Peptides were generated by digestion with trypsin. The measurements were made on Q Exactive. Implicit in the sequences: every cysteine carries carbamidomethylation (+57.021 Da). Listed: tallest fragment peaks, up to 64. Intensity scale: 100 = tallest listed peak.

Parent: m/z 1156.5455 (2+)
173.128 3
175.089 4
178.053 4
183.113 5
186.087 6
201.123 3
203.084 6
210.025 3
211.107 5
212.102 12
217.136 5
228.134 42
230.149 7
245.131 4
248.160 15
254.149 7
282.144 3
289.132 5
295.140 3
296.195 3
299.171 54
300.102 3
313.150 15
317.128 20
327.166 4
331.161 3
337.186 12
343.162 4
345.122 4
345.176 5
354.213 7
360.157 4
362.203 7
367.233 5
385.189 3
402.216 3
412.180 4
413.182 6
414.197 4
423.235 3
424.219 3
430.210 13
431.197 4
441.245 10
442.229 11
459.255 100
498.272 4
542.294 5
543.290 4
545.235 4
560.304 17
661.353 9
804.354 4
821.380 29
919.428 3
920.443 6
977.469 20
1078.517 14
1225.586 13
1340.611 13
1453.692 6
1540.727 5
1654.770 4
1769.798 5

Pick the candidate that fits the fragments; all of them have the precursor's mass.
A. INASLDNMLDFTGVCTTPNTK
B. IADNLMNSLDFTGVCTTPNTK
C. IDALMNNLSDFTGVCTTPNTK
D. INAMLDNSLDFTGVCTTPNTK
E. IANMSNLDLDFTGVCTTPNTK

D - INAMLDNSLDFTGVCTTPNTK.

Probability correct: 0.99
Identified fragments:
y2 +TK	248.160
y3 +N	362.203
y4 +P	459.255
y5 +T	560.304
y6 +T	661.353
y7 +C	821.380
y8 +V	920.443
y9 +G	977.469
y10 +T	1078.517
y11 +F	1225.586
y12 +D	1340.611
y13 +L	1453.692
y14 +S	1540.727
y15 +N	1654.770
y16 +D	1769.798
b2 +IN	228.134
b3 +A	299.171
b4 +M	430.210
b5 +L	543.290
y2-H2O	230.149
y3-NH3	345.176
y4-H2O	441.245
y4-NH3	442.229
y5-H2O	542.294
y7-NH3	804.354
b2-NH3	211.107
b3-NH3	282.144
b4-NH3	413.182
a4	402.216
internal-SL-CO	173.128
internal-AM-CO	175.089
internal-SL-H2O	183.113
internal-NA	186.087
internal-SL	201.123
internal-AM	203.084
internal-PN	212.102
internal-ML-CO	217.136
internal-ML	245.131
internal-TPN-H2O	295.140
internal-TPN	313.150
internal-NAM	317.128
internal-LDN	343.162
internal-MLD	360.157
internal-TTPN	414.197
internal-AMLD	431.197